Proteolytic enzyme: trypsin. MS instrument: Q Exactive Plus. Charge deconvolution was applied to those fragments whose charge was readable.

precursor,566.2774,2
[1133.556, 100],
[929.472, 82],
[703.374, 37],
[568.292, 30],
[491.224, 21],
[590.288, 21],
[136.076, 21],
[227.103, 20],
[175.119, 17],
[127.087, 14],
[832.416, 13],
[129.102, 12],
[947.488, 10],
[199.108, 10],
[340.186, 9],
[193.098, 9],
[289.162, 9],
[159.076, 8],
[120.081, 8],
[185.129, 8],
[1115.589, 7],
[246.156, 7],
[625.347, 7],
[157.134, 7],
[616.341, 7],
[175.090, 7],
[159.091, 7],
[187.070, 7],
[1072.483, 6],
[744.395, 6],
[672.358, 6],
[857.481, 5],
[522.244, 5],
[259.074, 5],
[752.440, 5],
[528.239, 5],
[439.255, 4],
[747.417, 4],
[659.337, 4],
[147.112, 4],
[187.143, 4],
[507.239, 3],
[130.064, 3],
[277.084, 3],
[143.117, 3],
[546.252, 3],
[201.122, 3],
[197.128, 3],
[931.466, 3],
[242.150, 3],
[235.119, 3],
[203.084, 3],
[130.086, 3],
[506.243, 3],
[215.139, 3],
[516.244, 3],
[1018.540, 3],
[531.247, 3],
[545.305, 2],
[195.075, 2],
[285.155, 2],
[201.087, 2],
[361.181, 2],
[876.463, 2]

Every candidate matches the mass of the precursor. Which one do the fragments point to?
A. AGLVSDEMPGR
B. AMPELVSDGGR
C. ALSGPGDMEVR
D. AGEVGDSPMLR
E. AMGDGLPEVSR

Pick B, AMPELVSDGGR. Matched b and y ions: 2 for A, 8 for B, 2 for C, 1 for D and 3 for E.

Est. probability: 99%
Peak labels:
175.090 → a2
175.119 → y1
203.084 → b2
289.162 → y3
340.186 → internal PEL
439.255 → internal PELV
491.224 → y5
522.244 → y10-NH3++
590.288 → y6
703.374 → y7
832.416 → y8
929.472 → y9